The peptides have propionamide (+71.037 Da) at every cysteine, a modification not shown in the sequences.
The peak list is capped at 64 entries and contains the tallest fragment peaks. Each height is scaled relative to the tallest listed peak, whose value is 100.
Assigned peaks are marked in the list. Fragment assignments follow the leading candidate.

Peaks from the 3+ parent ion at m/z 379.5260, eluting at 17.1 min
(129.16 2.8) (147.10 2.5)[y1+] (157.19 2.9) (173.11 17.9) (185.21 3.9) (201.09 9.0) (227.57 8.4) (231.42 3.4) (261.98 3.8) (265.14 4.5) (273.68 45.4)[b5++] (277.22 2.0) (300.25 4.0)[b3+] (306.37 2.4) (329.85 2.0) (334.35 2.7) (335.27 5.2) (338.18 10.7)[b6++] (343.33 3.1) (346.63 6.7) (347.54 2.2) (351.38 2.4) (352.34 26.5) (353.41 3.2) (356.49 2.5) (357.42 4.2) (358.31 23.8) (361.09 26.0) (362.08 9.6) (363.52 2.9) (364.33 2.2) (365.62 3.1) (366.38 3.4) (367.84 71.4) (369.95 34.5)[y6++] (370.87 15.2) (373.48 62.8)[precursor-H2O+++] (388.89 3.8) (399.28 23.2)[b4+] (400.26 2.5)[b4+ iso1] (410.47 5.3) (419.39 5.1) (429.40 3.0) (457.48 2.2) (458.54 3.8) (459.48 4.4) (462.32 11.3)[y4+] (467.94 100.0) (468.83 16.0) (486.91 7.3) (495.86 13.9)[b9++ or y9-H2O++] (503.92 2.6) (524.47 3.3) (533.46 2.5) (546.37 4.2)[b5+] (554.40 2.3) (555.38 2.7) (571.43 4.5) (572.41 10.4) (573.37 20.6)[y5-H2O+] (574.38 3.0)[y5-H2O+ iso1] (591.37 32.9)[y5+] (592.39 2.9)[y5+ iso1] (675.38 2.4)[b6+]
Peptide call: KGNVM(ox)ETVDK
How sure: confident, 99%
Modifications: oxidation on M5
Formula: C46H81N13O18S
Theoretical neutral mass: 1135.5543 Da
Precursor mass error: +1.6 ppm
Bonds covered: 5 of 9
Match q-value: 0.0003
Measured neutral mass: 1135.556 Da

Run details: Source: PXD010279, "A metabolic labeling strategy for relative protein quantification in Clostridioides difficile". Derived from Clostridioides difficile 630. Conditions of this sample: strain: 630Δerm; material: cells; extract: cytosolic protein fraction; medium: brain heart infusion (BHI) complex medium; time: late exponential phase; internal standard: 15N-labelled cells grown on 15N-CDCM. Proteolytic enzyme: trypsin. The mass spectrometer used was LTQ Orbitrap Velos, with CID as the fragmentation method. Fragment masses are of low resolution, good to about 0.5 m/z.